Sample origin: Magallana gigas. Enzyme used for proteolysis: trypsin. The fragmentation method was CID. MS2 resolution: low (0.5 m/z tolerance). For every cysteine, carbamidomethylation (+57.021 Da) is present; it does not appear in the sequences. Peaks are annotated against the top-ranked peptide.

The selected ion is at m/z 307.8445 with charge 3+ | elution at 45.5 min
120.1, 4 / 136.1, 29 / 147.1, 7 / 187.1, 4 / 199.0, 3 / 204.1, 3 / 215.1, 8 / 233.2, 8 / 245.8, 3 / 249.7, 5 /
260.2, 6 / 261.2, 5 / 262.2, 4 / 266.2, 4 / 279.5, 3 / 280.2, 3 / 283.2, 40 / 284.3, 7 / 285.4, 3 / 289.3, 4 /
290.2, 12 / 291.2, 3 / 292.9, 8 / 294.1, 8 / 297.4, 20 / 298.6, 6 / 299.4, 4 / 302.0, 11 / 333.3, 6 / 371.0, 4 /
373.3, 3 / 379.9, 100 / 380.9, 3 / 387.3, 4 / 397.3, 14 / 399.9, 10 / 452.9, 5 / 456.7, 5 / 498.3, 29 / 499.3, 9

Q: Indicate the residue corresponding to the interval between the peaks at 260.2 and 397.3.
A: Gap of 137.1 observed, consistent with residue mass 137.1 for histidine (H).

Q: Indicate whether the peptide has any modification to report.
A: The answer is no.

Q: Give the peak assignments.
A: 147.1 -> y1 +K, 260.2 -> y2 +L, 397.3 -> y3 +H, 498.3 -> y4 +T, 379.9 -> y6^2 +FI, 297.4 -> y5-H2O^2, 283.2 -> a2, 302.0 -> precursor-H2O^3, 120.1 -> imm(F), 136.1 -> imm(Y), 499.3 -> y4+i

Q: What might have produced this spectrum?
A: YFITHLK
Conf.: 98%
Other possibilities: none in contention

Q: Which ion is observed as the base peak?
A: The ion y6^2 accounts for m/z 379.9: the last 6 residues (FITHLK), charge 2+.

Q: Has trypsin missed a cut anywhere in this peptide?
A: Zero.

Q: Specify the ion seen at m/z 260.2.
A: The peak at m/z 260.2 is y2: the last 2 residues (LK), charge 1+.

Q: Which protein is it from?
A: Rho GTPase-activating protein 5 (CGI_10028030, K1S493), residues 1442 to 1448 (shared; other genes: 3).